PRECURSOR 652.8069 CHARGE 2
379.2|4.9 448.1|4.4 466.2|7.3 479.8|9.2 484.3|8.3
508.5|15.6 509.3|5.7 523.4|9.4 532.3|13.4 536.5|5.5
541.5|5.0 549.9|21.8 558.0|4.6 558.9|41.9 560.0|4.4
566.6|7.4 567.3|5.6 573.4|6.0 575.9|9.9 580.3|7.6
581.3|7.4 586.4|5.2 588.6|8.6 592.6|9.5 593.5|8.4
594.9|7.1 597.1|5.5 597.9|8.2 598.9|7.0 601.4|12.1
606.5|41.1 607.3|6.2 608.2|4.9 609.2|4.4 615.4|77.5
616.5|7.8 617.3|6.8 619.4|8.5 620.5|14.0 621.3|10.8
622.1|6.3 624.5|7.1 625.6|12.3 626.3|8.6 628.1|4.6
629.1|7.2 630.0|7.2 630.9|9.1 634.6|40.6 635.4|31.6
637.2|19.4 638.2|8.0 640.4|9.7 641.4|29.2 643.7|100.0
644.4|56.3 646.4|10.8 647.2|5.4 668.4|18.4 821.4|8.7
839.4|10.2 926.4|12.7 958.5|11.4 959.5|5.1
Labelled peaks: {"b4": 379.2, "b5-H2O": 448.1, "y5": 484.3, "b6 or y11-H2O 2+": 523.4, "y11 2+": 532.3, "b12 2+": 558.9, "y12 2+": 575.9, "b13 2+ or y13-H2O 2+": 615.4, "b7": 637.2, "b7 isotope": 638.2, "p-H2O 2+": 643.7, "y7": 668.4, "b9 or y9-H2O": 821.4, "y9": 839.4, "y10": 926.4, "b10": 958.5, "b10 isotope": 959.5}
Possible sequences: {"GPSHSGNPSHGTLG": "fairly high"}
Elemental formula: C53H81N19O20; Theoretical neutral mass: 1303.5905 Da; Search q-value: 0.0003; Neutral mass: 1303.599 Da; Cleavage: one end was not made by the enzyme; Stretches of unproven order: G1-P2, G6-N7, P8-S9, G11-T12, L13-G14

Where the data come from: Sample conditions: run type: standard; material: synthetic tryptic peptide pool. Tandem mass spectra were obtained on Orbitrap Fusion ETD by means of CID fragmentation. Fragment m/z values are accurate only to about 0.5. Sample: chemically synthesised peptides.